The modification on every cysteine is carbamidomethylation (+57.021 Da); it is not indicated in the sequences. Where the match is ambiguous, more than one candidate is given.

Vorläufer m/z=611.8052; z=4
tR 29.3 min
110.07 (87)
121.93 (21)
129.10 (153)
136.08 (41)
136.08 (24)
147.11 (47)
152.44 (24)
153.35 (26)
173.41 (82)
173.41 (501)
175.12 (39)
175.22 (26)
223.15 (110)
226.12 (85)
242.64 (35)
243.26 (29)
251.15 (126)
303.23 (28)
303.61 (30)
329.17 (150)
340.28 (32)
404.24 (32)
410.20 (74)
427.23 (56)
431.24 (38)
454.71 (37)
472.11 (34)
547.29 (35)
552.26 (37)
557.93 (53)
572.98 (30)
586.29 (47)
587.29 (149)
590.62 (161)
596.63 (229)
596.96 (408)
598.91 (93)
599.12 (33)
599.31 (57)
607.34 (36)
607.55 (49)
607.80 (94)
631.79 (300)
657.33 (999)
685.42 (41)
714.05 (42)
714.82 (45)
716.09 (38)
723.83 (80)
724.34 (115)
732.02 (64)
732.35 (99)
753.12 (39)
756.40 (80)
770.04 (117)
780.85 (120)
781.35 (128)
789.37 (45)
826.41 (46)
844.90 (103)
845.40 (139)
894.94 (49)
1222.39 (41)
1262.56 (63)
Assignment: HLEQRDEPQEPSNKVPEQQR, 0.90
PTMs: none | Chemical formula: C101H162N34O37 | Monoisotopic mass: 2443.1840 Da | Mass error: +3.1 ppm | Intensity explained: 61% | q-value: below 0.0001 | Source protein: Nucleoprotein TPR (TPR, P12270) | Position in protein: 1624-1643 | Order not fixed by the main ion series: H1-L2, E3-E7, P8-E10, P11-S12, P16-E17
Matched peaks: {"y1": 175.12, "y3": 431.24, "y5": 657.33, "y5(2+)": 329.17, "y6": 756.40, "y18(3+)": 732.02, "b2": 251.15, "b7(2+)": 454.71, "b10": 1262.56, "b10(2+)": 631.79, "b12(2+)": 723.83, "b13(2+)": 780.85, "b14(2+)": 844.90, "b15(3+)": 596.63, "b12-H2O(2+)": 714.82, "a2": 223.15, "prec-NH3(4+)": 607.55, "internal PQ": 226.12, "internal PSNK": 427.23, "immonium H": 110.07, "b15(3+) 13C": 596.96, "prec-NH3(4+) 13C": 607.80, "b12(2+) 13C": 724.34, "y18(3+) 13C": 732.35, "b13(2+) 13C": 781.35, "b14(2+) 13C": 845.40}

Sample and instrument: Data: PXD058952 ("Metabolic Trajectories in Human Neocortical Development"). The origin of the sample is Homo sapiens. The digesting enzyme was trypsin. Instrument: Orbitrap Fusion, HCD.